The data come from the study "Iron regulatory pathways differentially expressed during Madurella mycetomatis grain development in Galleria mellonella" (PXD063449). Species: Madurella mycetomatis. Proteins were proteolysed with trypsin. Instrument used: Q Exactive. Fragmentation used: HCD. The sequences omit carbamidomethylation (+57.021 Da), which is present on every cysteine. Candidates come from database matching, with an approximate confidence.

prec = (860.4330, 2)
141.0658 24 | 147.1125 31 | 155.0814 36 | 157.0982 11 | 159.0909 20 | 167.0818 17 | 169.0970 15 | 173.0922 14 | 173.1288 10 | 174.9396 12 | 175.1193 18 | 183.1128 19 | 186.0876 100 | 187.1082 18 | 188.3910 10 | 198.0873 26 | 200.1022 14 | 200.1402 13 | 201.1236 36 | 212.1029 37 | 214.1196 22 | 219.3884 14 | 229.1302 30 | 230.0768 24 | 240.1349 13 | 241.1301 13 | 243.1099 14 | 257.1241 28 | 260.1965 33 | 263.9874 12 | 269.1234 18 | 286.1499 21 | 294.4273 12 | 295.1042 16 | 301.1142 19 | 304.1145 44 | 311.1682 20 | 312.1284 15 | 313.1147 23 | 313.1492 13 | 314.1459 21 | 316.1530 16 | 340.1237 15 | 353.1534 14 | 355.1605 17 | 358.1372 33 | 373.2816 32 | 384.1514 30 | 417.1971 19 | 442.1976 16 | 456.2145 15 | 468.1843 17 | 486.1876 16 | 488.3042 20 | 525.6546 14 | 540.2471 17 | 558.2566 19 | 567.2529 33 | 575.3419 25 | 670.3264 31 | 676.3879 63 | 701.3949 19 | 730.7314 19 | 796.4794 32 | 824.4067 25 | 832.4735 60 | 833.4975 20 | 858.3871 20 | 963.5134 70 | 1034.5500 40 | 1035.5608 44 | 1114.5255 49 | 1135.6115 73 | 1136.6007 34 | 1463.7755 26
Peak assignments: 147.1125: y1; 260.1965: y2; 373.2816: y3; 488.3042: y4; 575.3419: y5; 676.3879: y6; 832.4735: y8; 963.5134: y9; 1034.5500: y10; 1135.6115: y11; 186.0876: b3; 257.1241: b4; 314.1459: b5; 486.1876: b7; 353.1534: b6-H2O; 468.1843: b7-H2O; 567.2529: b8-H2O; 229.1302: a4; 286.1499: a5; 200.1022: internal-AGA; 230.0768: internal-GGD; 243.1099: internal-GAGG; 301.1142: internal-AGGD; 304.1145: internal-TSD; 417.1971: internal-TSDL; 1035.5608: y10 iso1
Match: GAGAGGDVTAMGVTSDLLK [very strong, 99%]
Calculated monoisotopic mass: 1718.8509 Da
Precursor mass error: +0.3 ppm
Cleavages seen: 14 of 18
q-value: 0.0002
Specificity: one end was not made by the enzyme